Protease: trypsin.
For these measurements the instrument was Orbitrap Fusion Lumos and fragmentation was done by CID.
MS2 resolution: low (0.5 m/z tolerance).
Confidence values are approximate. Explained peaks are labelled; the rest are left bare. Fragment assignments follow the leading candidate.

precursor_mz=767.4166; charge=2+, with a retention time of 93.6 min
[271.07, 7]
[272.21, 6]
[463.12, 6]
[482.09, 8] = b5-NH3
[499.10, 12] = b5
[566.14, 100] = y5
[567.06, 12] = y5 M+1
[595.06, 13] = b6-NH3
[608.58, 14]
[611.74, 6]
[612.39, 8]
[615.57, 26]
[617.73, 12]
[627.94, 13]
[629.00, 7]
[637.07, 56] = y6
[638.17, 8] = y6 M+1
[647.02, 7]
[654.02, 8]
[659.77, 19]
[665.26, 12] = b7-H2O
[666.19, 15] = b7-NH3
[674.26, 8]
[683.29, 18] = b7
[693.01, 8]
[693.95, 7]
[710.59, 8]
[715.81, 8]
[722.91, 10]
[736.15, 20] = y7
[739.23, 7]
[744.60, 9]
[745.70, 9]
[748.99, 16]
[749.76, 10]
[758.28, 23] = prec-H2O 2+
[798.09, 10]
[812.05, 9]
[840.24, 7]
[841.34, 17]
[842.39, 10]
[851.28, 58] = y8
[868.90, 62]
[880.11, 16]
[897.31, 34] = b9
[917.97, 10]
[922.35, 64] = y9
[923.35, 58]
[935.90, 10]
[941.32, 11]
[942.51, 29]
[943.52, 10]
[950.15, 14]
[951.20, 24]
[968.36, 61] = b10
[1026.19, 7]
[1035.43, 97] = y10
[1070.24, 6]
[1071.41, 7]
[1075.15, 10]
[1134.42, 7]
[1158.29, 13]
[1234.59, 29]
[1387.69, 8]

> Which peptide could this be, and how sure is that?
VENGVLADVAPSILH
Confidence: 99%

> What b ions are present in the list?
b5, b7, b9 and b10.

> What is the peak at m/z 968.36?
The ion observed at m/z 968.36 is b10. It represents the first 10 residues (VENGVLADVA), charge 1+.

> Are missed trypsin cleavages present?
The peptide contains none.